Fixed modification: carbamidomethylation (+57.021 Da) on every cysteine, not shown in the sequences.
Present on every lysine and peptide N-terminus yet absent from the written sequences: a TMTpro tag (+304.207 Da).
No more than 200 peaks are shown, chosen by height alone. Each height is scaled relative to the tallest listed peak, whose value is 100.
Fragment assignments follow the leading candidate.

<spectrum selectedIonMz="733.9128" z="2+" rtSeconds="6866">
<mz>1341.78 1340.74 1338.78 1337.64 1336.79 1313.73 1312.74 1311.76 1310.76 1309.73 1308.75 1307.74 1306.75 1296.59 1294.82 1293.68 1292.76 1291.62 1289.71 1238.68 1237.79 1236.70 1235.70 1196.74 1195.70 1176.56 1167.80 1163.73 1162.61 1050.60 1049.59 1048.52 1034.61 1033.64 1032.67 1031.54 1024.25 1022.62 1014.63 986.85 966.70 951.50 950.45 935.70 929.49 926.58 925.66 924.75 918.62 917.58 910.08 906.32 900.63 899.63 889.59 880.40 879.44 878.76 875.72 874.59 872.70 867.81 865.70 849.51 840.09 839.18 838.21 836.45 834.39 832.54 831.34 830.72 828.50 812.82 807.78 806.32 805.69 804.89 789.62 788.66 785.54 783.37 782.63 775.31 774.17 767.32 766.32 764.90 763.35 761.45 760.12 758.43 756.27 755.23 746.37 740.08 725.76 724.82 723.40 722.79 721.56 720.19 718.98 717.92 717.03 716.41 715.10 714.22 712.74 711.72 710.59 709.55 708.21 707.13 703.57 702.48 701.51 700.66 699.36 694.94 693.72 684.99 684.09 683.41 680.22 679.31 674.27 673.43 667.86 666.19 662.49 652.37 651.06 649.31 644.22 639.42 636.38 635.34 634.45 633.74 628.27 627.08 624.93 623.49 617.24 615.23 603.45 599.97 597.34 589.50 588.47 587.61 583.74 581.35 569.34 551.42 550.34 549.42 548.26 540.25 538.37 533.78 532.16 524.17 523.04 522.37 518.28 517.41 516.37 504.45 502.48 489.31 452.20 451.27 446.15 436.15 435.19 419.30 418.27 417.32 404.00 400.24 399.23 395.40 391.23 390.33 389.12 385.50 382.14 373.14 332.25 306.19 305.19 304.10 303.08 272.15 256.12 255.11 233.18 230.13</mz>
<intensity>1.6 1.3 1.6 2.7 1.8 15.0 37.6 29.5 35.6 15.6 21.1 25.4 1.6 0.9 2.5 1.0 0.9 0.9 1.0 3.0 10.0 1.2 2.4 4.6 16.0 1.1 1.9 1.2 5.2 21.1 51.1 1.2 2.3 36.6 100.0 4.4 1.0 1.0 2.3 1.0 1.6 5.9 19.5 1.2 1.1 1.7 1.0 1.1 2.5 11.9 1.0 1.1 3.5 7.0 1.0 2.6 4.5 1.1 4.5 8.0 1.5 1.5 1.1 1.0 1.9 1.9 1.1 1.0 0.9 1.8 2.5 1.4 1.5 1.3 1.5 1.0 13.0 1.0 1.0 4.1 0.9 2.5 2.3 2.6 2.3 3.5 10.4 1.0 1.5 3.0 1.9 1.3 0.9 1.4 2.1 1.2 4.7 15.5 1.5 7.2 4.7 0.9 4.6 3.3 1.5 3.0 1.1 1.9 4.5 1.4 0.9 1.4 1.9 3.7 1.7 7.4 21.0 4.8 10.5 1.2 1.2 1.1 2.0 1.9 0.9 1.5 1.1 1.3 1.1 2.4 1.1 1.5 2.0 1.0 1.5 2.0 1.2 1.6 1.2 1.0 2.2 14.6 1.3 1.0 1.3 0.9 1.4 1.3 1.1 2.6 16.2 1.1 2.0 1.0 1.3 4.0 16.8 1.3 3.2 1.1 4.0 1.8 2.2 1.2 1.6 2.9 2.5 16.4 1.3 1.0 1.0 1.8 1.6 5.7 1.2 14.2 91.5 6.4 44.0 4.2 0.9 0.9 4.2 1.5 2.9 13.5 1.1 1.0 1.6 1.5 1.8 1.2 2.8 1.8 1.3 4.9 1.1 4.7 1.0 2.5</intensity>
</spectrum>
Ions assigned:
272.15	y2
435.19	y3
550.34	y4
766.32	y6
879.44	y7
950.45	y8
1049.59	y9
418.27	b1
517.41	b2
588.47	b3
701.51	b4
788.66	b5
917.58	b6
1032.67	b7
1195.70	b8
255.11	y2-17
417.32	y3-18
1031.54	y9-18
899.63	b6-18
1014.63	b7-18
390.33	a1
724.82	prec-18(2+)
419.30	b1 iso1
436.15	y3 iso1
518.28	b2 iso1
551.42	y4 iso1
589.50	b3 iso1
702.48	b4 iso1
767.32	y6 iso1
789.62	b5 iso1
880.40	y7 iso1
900.63	b6-18 iso1
918.62	b6 iso1
951.50	y8 iso1
1033.64	b7 iso1
1050.60	y9 iso1
1196.74	b8 iso1
Putative IDs: {"IVAISEDYPR": 0.99}
PTMs: only the fixed ones | Theoretical neutral mass: 1465.8101 Da | Mass error: +0.6 ppm | Cleavages seen: 8 of 9 | From protein: Desmoglein-2 (DSG2, Q14126) | Taxon: Homo sapiens | Precursor neutral mass: 1465.811 Da | Order not fixed by the main ion series: P9-R10

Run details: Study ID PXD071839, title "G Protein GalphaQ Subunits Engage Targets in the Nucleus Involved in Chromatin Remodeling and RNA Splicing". The biological source of the sample is Homo sapiens. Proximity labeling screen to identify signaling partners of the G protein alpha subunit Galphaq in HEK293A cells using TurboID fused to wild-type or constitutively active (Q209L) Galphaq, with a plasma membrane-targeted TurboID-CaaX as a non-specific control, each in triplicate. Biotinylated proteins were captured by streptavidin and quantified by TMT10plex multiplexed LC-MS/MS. The sample: strain: HEK293A; material: cells; extract: streptavidin pulldown of biotinylated proteins; multiplexed conditions: Galphaq(Q209L)-TurboID, Galphaq(wild type)-TurboID, TurboID-CaaX control. Proteolysis: trypsin. Mass spectrometer Orbitrap Fusion, fragmentation CID. MS2 resolution: low (0.5 m/z tolerance).